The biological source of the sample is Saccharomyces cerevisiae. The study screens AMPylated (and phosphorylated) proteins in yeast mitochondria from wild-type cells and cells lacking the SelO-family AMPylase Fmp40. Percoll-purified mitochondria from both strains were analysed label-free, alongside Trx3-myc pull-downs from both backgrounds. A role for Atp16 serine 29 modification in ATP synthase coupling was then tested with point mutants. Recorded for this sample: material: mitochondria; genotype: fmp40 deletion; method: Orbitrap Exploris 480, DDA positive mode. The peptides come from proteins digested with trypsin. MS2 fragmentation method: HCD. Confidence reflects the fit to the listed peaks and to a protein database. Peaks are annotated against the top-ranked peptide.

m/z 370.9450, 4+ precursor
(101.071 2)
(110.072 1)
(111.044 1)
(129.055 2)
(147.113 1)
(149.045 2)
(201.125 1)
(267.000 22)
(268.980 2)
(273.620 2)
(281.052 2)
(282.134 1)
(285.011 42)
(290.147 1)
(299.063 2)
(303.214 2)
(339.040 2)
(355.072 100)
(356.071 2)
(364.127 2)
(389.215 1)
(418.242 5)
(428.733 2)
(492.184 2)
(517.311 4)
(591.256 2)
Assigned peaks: 147.113 is y1+ +K | 303.214 is y2+ +R | 418.242 is y3+ +D | 517.311 is y4+ +V | 428.733 is y7-NH3++ | 364.127 is b3-NH3+ | 492.184 is b4-NH3+ | 591.256 is b5-NH3+ | 101.071 is a1+ | 110.072 is Imm-H
What it could be:
  QDHQVQDLVDRK | fairly confident
PTMs: none; Formula: C61H101N21O22; Calculated monoisotopic mass: 1479.7430 Da; Mass error: +5.3 ppm; Matched intensity: 10%; Bond coverage: 4 of 11; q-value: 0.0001; Precursor neutral mass: 1479.751 Da; Order not shown by the fragments: Q1-L8